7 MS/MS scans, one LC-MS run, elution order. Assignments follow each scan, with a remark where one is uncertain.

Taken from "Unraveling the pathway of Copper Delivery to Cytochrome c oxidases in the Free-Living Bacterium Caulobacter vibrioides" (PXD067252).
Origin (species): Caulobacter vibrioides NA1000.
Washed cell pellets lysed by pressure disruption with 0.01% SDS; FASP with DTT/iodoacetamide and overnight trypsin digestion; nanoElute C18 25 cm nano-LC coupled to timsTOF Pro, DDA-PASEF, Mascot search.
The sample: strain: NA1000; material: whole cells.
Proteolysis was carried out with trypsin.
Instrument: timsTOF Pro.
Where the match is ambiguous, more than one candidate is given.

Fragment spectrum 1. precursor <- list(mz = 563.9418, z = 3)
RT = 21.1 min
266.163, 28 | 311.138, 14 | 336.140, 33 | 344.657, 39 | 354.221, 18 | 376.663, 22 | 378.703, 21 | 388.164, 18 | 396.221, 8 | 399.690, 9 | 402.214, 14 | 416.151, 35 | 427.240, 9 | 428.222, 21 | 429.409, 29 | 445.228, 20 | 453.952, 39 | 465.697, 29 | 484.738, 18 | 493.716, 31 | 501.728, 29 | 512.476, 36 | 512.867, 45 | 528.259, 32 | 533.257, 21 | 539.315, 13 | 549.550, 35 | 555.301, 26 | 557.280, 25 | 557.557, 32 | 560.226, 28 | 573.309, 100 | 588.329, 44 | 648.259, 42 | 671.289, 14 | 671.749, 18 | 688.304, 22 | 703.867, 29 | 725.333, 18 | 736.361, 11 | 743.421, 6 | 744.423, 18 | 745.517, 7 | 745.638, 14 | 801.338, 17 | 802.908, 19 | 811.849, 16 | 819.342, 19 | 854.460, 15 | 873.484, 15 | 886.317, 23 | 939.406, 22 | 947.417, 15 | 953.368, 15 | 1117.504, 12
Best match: KHYSGN(+0.98)MQGLQQAAR
Confidence: 0.65
Labelled peaks: 266.16 [b2], 336.14 [b6-NH3++], 344.66 [b6++], 388.16 [internal-HYS], 427.24 [y4-H2O], 428.22 [y4-NH3], 465.70 [b8-NH3++], 493.72 [b9-H2O++], 573.31 [y5], 671.29 [b6-NH3], 688.30 [b6], 743.42 [y7], 801.34 [b7-H2O], 819.34 [b7], 854.46 [y8-NH3], 947.42 [b8], 1117.50 [b10]

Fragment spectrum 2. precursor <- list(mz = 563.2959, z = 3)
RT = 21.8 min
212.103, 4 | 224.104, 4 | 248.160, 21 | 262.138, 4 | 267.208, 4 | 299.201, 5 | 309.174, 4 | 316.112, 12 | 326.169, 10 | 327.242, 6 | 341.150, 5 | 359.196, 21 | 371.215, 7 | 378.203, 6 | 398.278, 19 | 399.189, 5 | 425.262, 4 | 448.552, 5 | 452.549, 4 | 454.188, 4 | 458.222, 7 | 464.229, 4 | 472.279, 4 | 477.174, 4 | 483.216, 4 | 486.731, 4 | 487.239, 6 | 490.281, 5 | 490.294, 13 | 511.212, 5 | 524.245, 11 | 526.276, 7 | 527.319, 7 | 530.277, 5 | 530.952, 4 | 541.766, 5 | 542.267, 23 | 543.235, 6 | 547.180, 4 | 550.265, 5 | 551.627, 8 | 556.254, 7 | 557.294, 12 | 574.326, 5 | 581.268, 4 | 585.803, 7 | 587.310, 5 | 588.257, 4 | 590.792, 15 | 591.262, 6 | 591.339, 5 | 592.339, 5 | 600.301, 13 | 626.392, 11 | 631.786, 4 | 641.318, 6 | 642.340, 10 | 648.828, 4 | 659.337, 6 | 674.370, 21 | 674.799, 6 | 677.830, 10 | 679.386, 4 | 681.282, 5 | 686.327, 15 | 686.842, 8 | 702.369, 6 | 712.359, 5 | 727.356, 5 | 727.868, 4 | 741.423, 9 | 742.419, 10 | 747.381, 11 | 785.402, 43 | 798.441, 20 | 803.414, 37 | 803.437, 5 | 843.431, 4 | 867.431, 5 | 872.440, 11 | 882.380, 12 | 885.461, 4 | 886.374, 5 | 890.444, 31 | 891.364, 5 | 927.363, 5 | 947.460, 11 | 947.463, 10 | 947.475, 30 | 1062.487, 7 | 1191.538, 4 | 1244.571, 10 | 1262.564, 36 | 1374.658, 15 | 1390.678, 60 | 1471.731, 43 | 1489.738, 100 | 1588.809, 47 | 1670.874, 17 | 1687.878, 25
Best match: no reliable match

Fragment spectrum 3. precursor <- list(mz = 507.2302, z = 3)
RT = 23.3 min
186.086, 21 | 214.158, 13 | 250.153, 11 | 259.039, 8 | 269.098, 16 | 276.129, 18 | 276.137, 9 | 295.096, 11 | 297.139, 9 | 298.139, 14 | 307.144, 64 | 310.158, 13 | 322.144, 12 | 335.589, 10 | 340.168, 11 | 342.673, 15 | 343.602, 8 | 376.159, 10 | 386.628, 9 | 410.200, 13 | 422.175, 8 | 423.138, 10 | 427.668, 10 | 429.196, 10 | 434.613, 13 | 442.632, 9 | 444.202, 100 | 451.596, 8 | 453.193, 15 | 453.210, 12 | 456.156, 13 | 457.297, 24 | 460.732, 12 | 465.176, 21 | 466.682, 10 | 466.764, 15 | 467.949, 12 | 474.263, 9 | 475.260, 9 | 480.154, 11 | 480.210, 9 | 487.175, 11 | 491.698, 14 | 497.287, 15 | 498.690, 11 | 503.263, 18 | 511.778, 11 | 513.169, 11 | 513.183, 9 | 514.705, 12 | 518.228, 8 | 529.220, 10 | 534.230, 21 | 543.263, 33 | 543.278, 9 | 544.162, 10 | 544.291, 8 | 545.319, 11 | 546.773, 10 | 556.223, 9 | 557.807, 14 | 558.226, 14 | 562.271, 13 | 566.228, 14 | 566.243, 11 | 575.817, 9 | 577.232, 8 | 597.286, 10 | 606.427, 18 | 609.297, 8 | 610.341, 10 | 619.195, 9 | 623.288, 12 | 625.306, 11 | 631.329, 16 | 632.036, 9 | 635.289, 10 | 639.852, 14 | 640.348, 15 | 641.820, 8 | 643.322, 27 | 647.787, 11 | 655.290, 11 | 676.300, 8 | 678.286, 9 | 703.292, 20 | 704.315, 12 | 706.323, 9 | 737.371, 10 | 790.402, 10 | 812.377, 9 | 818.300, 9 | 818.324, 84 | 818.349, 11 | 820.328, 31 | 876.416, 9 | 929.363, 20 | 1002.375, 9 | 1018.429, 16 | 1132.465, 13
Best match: FQINAQN(+0.98)C(+57.02)VHC(+57.02)K
Confidence: 0.99
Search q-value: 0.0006
Labelled peaks: 276.14 [b2], 307.14 [y2], 444.20 [y3], 465.18 [y7-NH3++], 503.26 [b4], 543.28 [y4], 566.24 [y9++], 678.29 [b11-H2O++], 703.29 [y5], 818.32 [y6], 929.36 [y7-NH3]

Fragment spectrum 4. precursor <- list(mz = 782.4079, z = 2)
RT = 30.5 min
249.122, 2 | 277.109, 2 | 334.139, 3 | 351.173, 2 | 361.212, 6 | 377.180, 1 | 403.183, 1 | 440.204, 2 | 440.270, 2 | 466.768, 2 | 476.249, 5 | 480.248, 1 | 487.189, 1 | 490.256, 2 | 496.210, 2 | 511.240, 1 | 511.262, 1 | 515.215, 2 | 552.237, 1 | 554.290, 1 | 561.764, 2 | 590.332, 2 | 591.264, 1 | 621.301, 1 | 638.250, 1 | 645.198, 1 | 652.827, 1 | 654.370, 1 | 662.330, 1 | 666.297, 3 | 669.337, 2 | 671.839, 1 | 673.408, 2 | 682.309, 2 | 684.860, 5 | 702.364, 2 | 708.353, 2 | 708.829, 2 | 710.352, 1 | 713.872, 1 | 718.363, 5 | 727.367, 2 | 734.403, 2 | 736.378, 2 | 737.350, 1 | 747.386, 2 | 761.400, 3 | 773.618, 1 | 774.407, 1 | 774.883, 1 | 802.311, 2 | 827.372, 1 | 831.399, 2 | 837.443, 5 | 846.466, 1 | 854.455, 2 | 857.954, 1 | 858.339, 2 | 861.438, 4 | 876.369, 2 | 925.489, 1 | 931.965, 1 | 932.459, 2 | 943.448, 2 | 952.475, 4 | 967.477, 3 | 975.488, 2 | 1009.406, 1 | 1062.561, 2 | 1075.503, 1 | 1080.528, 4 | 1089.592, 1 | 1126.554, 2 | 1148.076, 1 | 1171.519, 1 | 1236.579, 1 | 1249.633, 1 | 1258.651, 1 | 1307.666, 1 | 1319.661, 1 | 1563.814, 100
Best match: KQNLQDTFLN(+0.98)SVR
Confidence: 0.90
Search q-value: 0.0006
Labelled peaks: 361.21 [y3], 476.25 [y4], 710.35 [b6-NH3], 718.36 [y12++], 727.37 [b6], 837.44 [y7], 952.48 [y8], 975.49 [b8], 1080.53 [y9], 1307.67 [y11], 1563.81 [prec]

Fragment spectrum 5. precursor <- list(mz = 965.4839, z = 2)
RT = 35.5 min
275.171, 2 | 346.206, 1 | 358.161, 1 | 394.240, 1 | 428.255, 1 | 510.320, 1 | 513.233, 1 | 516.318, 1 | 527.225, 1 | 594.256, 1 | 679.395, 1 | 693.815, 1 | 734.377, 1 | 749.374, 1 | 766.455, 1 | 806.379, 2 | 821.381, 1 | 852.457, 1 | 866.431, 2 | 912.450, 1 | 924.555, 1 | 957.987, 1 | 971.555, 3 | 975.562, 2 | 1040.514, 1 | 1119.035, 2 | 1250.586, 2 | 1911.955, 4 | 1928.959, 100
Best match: VTVDLEHNDNIYAVAAGK with an M+1 precursor
Confidence: 0.45
Close rivals: VTVDLEHN(+0.98)DNIYAVAAGK, 0.05; VTVDLEHNDN(+0.98)IYAVAAGK, 0.05
Labelled peaks, assuming the first: 275.17 [y3], 346.21 [y4], 428.26 [y5-NH3], 516.32 [y6], 749.37 [y14-NH3++], 806.38 [y15-H2O++], 1250.59 [b11], 1928.96 [prec]

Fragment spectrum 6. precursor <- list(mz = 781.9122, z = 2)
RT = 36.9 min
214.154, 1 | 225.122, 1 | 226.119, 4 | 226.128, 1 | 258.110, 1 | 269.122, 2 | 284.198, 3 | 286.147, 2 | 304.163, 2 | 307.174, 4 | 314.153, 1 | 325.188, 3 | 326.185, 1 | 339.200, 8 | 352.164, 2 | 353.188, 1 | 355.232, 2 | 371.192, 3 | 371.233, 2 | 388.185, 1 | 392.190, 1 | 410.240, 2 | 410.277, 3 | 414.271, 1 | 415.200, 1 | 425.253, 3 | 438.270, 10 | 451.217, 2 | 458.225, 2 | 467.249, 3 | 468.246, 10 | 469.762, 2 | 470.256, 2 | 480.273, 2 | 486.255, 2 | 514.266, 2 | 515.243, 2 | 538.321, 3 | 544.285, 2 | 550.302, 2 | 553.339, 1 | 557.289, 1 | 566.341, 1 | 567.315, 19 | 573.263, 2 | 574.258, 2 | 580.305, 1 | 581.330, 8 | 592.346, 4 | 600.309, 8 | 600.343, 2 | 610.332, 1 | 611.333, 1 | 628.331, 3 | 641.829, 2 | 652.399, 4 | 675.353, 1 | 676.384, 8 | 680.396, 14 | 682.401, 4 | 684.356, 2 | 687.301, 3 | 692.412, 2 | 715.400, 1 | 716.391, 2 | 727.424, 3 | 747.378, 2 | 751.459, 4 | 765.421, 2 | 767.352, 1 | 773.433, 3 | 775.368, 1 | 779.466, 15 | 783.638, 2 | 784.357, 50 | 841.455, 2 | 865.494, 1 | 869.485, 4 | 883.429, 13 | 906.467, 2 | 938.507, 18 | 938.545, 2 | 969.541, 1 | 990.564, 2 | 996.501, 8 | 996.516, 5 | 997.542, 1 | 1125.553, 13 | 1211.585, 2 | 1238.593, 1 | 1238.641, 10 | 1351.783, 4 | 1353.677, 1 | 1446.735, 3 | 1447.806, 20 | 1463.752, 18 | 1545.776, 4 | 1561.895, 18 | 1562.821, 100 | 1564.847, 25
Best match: VPQLEIVPNSAE(-18.01)ER
Confidence: 0.40
Close rivals: VPQLEIVPNS(-18.01)AEER, 0.30; VPQLEIVPNSAEE(-18.01)R, 0.20
Labelled peaks, assuming the first: 286.15 [y2-H2O], 304.16 [y2], 307.17 [b3-H2O], 325.19 [b3], 371.19 [internal-QLE], 410.28 [a4], 415.20 [y3], 438.27 [b4], 468.25 [internal-PQLE], 567.32 [b5], 573.26 [y5], 581.33 [internal-PQLEI], 652.40 [a6], 680.40 [b6], 687.30 [y6], 779.47 [b7], 784.36 [y7], 883.43 [y8], 990.56 [b9], 996.52 [y9], 1125.55 [y10], 1238.64 [y11], 1446.74 [y13-NH3], 1463.75 [y13], 1562.82 [prec]

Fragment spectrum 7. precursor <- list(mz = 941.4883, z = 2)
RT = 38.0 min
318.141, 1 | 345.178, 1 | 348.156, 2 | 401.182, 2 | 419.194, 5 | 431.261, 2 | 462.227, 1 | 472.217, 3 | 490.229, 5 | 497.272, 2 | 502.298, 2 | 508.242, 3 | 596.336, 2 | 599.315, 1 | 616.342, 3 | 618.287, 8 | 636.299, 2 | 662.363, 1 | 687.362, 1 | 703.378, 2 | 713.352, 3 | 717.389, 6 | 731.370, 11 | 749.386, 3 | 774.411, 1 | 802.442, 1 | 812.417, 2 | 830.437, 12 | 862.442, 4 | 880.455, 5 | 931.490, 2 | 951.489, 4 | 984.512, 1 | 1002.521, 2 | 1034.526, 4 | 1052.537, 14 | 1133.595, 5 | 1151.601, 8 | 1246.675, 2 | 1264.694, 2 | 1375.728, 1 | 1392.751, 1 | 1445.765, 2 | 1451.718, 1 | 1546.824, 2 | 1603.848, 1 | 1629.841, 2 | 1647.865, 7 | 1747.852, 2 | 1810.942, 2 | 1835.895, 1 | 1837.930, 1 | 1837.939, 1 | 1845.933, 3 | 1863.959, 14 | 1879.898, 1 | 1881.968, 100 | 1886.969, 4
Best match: AYTT(-18.01)AQLVTAYTNANLGK
Confidence: 0.65
Close rivals: AYT(-18.01)TAQLVTAYTNANLGK, 0.25
Labelled peaks, assuming the first: 318.14 [b3-H2O], 348.16 [internal-YTT(-18.01)], 401.18 [b4-H2O], 419.19 [b4], 431.26 [y4], 472.22 [b5-H2O], 490.23 [b5], 502.30 [y5], 599.32 [y6-NH3], 616.34 [y6], 618.29 [b6], 703.38 [a7], 713.35 [b7-H2O], 717.39 [y7], 731.37 [b7], 802.44 [a8], 830.44 [b8], 862.44 [y8-H2O], 880.46 [y8], 931.49 [b9], 951.49 [y9], 984.51 [b10-H2O], 1002.52 [b10], 1034.53 [y10-H2O], 1052.54 [y10], 1133.60 [y11-H2O], 1151.60 [y11], 1246.68 [y12-H2O], 1264.69 [y12], 1375.73 [y13-NH3], 1392.75 [y13], 1445.77 [y14-H2O], 1451.72 [b14], 1546.82 [y15], 1629.84 [y16-H2O], 1647.87 [y16], 1810.94 [y17], 1881.97 [prec]